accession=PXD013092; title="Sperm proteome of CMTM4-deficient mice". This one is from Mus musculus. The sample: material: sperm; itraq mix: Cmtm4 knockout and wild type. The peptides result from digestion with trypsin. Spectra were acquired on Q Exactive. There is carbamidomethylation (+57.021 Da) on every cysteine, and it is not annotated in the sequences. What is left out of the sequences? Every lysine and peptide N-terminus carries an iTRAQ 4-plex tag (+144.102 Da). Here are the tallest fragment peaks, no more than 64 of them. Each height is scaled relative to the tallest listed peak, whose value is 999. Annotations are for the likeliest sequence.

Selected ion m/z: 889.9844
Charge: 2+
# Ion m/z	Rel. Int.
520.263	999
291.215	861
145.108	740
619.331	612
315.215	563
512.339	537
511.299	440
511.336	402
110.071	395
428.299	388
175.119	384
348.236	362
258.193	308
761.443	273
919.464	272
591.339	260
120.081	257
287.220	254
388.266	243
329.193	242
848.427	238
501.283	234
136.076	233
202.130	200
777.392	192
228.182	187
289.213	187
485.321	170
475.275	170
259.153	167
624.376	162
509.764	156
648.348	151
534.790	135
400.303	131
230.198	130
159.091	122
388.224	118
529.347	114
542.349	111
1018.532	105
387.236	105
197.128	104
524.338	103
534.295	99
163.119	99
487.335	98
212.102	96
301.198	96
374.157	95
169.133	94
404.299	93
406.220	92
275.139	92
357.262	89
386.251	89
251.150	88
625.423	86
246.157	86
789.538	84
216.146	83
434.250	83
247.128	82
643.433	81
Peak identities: 291.215 is y1 +K, 348.236 is y2 +G, 511.299 is y3 +Y, 761.443 is y5 +HL, 258.193 is b1 +L, 387.236 is b2 +E, 501.283 is b3 +N, 648.348 is b4 +F, 777.392 is b5 +E, 848.427 is b6 +A, 919.464 is b7 +A, 1018.532 is b8 +V, 230.198 is a1, 110.071 is imm(H), 120.081 is imm(F), 136.076 is imm(Y), 145.108 is cleaved tag
Candidates, best first:
1. LENFEAAVHLYGK, 99%
PTMs: only the fixed ones | Molecular formula: C77[13C]6H127N19[15N]2O22 | Monoisotopic mass: 1777.9607 Da | Precursor error: -3.6 ppm | Backbone bonds with an ion: 11 of 12 | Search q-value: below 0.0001 | Protein: Small glutamine-rich tetratricopeptide repeat-containing protein alpha (Sgta, Q8BJU0) | Position in protein: 105-117 | Organism: Mus musculus | Observed mass: 1777.954 Da